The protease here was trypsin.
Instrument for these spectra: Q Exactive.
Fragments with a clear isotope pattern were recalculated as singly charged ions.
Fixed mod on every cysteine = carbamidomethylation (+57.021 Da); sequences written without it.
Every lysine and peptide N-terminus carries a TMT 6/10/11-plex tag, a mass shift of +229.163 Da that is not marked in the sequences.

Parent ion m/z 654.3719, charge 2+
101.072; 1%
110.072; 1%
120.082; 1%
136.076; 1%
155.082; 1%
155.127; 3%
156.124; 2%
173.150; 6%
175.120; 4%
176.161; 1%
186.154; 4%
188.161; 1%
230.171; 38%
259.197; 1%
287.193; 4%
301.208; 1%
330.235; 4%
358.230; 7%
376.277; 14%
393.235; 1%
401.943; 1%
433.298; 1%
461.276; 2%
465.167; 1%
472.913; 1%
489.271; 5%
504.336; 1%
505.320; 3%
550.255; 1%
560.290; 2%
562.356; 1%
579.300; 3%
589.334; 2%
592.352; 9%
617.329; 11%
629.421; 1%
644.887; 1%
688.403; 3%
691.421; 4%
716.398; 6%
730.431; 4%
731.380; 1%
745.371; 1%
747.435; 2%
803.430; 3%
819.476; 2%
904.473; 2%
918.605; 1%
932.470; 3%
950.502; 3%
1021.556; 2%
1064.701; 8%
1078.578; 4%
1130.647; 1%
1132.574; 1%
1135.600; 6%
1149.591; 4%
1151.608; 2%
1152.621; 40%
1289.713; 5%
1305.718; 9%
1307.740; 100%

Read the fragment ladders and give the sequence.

The precursor, m/z 654.3719 with charge state 2+, has neutral mass 1306.729 Da.

y ions, from the C-terminus, starting at water plus a proton (19.018):
y1 376.277: +357.259 = K(+229.16)
y2 505.320: +129.043 = E
y3 592.352: +87.032 = S
y4 691.421: +99.069 = V
y5 819.476: +128.055 = Q
y7 1021.556: +202.080 = a gap (could be A + M, or T + T, in either order)
The whole peptide (MH+) lies 286.18 above the last y ion, matching G with the terminal +229.16

The b series is read from the N-terminus and starts from a proton (1.007):
b1 287.193: +286.186 = G with the terminal +229.16
b2 358.230: +71.037 = A
b3 489.271: +131.041 = M
b4 617.329: +128.058 = Q
b5 716.398: +99.069 = V
b6 803.430: +87.032 = S
b7 932.470: +129.040 = E
Last b ion to MH+ minus water: 357.26 = K(+229.16)

GAMQVSEK is the matched peptide, and its calculated mass is 1306.732 Da.

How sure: 99%
Matched peaks: 101.072 imm(Q), 230.171 intact tag, 259.197 a1, 287.193 b1, 330.235 a2, 358.230 b2, 376.277 y1, 461.276 a3, 489.271 b3, 505.320 y2, 589.334 a4, 592.352 y3, 617.329 b4, 688.403 a5, 691.421 y4, 716.398 b5, 803.430 b6, 819.476 y5, 904.473 a7, 932.470 b7, 1021.556 y7, 1307.740 prec